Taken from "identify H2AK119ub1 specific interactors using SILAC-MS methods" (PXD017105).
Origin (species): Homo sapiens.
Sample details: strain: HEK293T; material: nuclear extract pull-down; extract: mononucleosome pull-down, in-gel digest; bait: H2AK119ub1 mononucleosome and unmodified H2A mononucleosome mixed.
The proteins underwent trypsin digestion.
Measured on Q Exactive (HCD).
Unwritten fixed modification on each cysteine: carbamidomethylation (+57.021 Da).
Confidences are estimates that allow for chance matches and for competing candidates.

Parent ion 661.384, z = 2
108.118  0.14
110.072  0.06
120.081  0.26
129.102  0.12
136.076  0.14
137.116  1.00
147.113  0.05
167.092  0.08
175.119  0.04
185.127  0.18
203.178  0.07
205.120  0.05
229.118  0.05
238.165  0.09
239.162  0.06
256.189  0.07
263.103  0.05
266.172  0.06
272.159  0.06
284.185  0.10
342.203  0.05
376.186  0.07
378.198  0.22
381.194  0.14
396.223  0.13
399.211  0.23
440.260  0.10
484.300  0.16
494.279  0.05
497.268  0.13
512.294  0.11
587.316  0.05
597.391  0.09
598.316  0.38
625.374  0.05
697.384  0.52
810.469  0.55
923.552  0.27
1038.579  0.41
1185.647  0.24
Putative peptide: K(+8.01)FDILVTTPNR(+10.01)
Estimated probability: 99%
Mods: a heavy SILAC label on K1 and a heavy SILAC label on R11 | Calculated mass: 1320.7521 Da | Explained intensity: 62% | Cleavages seen: 9 of 10 | Protein match: Probable ATP-dependent RNA helicase DDX52 (DDX52, Q9Y2R4) | Location: 285-295
Labelled peaks: {"185.127": "y1", "396.223": "y3", "497.268": "y4", "598.316": "y5", "697.384": "y6", "810.469": "y7", "923.552": "y8", "1038.579": "y9", "1185.647": "y10", "284.185": "b2", "399.211": "b3", "512.294": "b4", "625.374": "b5", "266.172": "b2-H2O", "494.279": "b4-H2O", "256.189": "a2", "484.300": "a4", "229.118": "int. DI", "263.103": "int. FD", "342.203": "int. DIL", "376.186": "int. FDI", "120.081": "immonium F"}